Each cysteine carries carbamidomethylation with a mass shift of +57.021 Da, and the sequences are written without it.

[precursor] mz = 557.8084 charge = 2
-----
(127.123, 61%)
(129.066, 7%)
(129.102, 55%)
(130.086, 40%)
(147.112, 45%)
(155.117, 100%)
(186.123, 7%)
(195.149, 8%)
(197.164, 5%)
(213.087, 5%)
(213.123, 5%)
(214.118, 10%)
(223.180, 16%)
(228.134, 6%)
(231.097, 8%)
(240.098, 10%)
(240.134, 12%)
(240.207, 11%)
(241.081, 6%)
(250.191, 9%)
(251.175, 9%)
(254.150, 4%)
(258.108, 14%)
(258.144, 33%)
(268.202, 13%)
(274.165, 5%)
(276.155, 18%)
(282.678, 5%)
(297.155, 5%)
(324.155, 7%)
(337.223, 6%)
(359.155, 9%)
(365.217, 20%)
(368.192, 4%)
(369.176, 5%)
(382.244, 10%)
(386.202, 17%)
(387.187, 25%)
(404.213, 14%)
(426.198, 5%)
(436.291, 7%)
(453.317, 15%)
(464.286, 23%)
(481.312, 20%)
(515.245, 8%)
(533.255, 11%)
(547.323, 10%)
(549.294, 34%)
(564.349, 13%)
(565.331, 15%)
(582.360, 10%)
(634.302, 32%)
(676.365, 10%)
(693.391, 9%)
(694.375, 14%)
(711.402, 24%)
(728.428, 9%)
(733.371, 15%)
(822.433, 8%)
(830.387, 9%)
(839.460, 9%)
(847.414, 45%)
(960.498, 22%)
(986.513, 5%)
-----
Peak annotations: 155.117: b1, 127.123: a1, 129.102: y1-H2O, 147.112: y1, 847.414: y7, 130.086: y1-NH3, 549.294: precursor-NH3²⁺, 258.144: y2-H2O, 634.302: y5, 387.187: y3-NH3, 711.402: b6, 464.286: b4-NH3, 960.498: y8, 365.217: b3-NH3, 481.312: b4, 276.155: y2, 386.202: y3-H2O, 733.371: y6, 565.331: b5-NH3, 453.317: a4, 258.108: internal EQ, 404.213: y3, 694.375: b6-NH3, 268.202: b2, 564.349: b5-H2O, 240.207: a2, 533.255: y4, 382.244: b3, 240.098: internal EQ-H2O, 214.118: internal NV, 582.360: b5, 250.191: b2-H2O, 359.155: internal TEQ, 830.387: y7-NH3, 839.460: b7, 693.391: b6-H2O, 251.175: b2-NH3, 822.433: b7-NH3, 231.097: internal TE, 515.245: y4-H2O, 186.123: internal NV-CO, 228.134: internal LN, 282.678: b5-H2O²⁺, 213.087: internal TE-H2O
First choice: (+26.02)-KLNVTEQEK
Conf.: 0.90
Competing matches: none
Monoisotopic mass: 1113.6030 Da | Share of listed intensity explained: 86% | Backbone bonds with an ion: 8 of 8 | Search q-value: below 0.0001 | Stretches of unproven order: none

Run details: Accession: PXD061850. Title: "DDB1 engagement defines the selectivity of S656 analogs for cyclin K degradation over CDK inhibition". The sample was taken from Homo sapiens. Sample details: strain: OCI-AML5; material: cells. Peptides were produced with trypsin as the protease. The peptide ions were fragmented by HCD; the mass spectrometer was Q Exactive HF.